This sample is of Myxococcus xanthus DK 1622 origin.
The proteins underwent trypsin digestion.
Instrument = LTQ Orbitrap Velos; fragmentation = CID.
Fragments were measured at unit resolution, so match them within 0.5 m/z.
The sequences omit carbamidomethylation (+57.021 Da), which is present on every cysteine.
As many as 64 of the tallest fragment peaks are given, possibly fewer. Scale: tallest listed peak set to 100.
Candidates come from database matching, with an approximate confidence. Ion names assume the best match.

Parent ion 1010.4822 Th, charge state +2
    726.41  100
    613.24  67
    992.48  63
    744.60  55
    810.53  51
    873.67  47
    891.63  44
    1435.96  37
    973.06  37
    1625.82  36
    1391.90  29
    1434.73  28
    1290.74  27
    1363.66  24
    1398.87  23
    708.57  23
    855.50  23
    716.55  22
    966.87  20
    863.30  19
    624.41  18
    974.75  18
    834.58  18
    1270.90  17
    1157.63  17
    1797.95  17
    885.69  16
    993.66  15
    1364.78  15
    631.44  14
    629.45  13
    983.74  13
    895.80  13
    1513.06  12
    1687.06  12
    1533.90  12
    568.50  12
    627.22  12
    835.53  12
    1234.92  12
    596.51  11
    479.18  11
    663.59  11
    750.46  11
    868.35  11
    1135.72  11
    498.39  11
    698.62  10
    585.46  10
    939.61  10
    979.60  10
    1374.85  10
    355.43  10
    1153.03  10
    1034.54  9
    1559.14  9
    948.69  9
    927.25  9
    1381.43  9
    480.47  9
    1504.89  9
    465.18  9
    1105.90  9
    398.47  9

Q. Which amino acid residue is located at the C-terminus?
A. It is glycine (G).

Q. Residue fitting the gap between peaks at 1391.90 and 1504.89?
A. The gap equals 112.99 and corresponds to leucine or isoleucine (L/I), which has a residue mass of 113.08.

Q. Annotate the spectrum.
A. 750.46 y7, 863.30 y8 +L, 1105.90 y10 +NQ, 1290.74 y12 +GQ, 1391.90 y13 +T, 1504.89 y14 +I, 629.45 b6, 1157.63 b11, 1270.90 b12 +L, 1398.87 b13 +Q, 1625.82 b15 +NL, 1797.95 b17 +GD, 1687.06 y16-H2O, 498.39 b5-H2O

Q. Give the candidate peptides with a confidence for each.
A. EEGTVITGQNQLQNLGDFG, probability 99%

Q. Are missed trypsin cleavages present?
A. Zero missed sites.

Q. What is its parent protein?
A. TonB-dependent transporter Oar (oar, P38370), residues 271 to 289.

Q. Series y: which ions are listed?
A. y7, y8, y10, y12, y13 and y14.